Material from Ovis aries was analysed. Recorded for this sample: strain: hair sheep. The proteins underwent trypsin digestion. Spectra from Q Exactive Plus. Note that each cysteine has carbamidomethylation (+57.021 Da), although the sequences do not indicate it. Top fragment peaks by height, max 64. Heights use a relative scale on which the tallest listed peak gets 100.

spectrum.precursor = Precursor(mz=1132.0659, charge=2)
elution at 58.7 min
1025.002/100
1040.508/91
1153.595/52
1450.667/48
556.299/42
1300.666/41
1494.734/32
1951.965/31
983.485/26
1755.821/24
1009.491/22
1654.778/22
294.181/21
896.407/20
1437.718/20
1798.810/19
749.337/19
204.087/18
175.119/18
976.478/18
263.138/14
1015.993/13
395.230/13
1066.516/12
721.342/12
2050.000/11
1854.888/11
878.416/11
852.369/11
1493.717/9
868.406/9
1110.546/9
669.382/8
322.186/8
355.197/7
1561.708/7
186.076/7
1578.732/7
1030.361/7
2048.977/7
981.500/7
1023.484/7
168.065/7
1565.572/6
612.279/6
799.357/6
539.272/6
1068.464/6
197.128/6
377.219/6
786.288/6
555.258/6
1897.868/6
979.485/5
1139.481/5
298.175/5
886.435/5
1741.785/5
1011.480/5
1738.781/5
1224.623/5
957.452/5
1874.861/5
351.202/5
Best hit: ITPPVTCGHFIGPGCLPHFR, 99%
Elemental formula: C103H155N29O25S2; Calculated monoisotopic mass: 2262.1190 Da; Precursor error: -0.8 ppm; Observed mass: 2262.117 Da
Peak identities:
1025.002/100 y18^2
1040.508/91 y9
1153.595/52 y10
1450.667/48 ?
556.299/42 y4
1300.666/41 y11
1494.734/32 y13
1951.965/31 y17
983.485/26 y8
1755.821/24 y15
1009.491/22 ?
1654.778/22 y14
294.181/21 b3-H2O
896.407/20 ?
1437.718/20 y12
1798.810/19 ?
749.337/19 ?
204.087/18 ?
175.119/18 y1
976.478/18 y17^2
263.138/14 ?
1015.993/13 y18-H2O^2
395.230/13 int. TPPV
1066.516/12 y19-H2O^2
721.342/12 ?
2050.000/11 ?
1854.888/11 y16
878.416/11 y15^2
852.369/11 ?
1493.717/9 ?
868.406/9 ?
1110.546/9 b10
669.382/8 y5
322.186/8 y2
355.197/7 ?
1561.708/7 ?
186.076/7 ?
1578.732/7 ?
1030.361/7 ?
2048.977/7 y18
981.500/7 ?
1023.484/7 y9-NH3
168.065/7 ?
1565.572/6 ?
612.279/6 int. PPVTCG
799.357/6 ?
539.272/6 y4-NH3
1068.464/6 ?
197.128/6 b2-H2O
377.219/6 ?
786.288/6 ?
555.258/6 int. PPVTC
1897.868/6 ?
979.485/5 ?
1139.481/5 ?
298.175/5 int. PVT
886.435/5 y7
1741.785/5 ?
1011.480/5 ?
1738.781/5 y15-NH3
1224.623/5 ?
957.452/5 ?
1874.861/5 ?
351.202/5 ?